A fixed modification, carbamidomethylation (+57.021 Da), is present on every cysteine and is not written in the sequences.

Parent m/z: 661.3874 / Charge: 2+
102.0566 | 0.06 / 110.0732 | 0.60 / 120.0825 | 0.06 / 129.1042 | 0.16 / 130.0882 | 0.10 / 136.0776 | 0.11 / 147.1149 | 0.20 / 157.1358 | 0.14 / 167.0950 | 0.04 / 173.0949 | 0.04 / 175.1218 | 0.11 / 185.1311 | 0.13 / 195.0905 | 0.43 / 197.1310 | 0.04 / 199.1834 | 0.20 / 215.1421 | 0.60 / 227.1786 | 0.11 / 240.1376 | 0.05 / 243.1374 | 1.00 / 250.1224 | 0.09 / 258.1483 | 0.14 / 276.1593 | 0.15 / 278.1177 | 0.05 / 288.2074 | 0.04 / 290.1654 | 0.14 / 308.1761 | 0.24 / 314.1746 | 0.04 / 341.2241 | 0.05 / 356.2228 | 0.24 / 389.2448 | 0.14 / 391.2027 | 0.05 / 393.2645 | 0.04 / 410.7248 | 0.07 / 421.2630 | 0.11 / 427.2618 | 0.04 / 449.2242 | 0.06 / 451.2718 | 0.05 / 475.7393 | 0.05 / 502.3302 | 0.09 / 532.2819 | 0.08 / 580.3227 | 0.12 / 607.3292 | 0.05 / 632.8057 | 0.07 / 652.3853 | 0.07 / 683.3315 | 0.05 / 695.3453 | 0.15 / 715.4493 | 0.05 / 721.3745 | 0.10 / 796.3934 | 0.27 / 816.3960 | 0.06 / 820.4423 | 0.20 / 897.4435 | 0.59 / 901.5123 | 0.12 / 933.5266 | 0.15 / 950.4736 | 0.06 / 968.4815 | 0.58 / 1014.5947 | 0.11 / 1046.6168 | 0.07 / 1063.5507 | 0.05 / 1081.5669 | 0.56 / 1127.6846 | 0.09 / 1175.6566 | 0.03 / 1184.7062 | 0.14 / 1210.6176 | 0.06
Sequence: HGLIADNVLLEK (99%)
Mods: none | Theoretical neutral mass: 1320.7402 Da | Bond coverage: 10 of 11 | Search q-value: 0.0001 | Protein match: 3-dehydroquinate synthase (aroB, A0A1D2LLQ3) | Organism: Brochothrix thermosphacta | Neutral mass: 1320.760 Da | Order not fixed by the main ion series: A5-D6
Ions assigned:
110.0732  Imm-H
195.0905  b2
308.1761  b3
147.1149  y1
820.4423  b8
129.1042  y1-H2O
933.5266  b9
276.1593  y2
258.1483  y2-H2O
389.2448  y3
1184.7062  y11
290.1654  b3-H2O
901.5123  y8
421.2630  b4
1014.5947  y9
721.3745  b7
130.0882  y1-NH3
1127.6846  y10
502.3302  y4
652.3853  prec-H2O^2
1046.6168  b10
410.7248  b8^2
102.0566  Imm-E
607.3292  b6
715.4493  y6
393.2645  a4
167.0950  a2
1175.6566  b11
Likely also present: LELATTDEYIR, charge 2, m/z 662.35; its peaks: y1 175.1218, b2 243.1374, y2 288.2074, b3 356.2228, b4 427.2618, y3 451.2718, y5 695.3453, y6 796.3934, y7 897.4435, y8 968.4815, y9 1081.5669, y10 1210.6176

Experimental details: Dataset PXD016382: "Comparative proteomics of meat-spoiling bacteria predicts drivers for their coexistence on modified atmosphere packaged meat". Recorded for this sample: material: bacterial cells; medium: meat simulation medium; time: exponential growth phase. Digestion enzyme: trypsin. For these measurements the instrument was Q Exactive HF-X and fragmentation was done by HCD.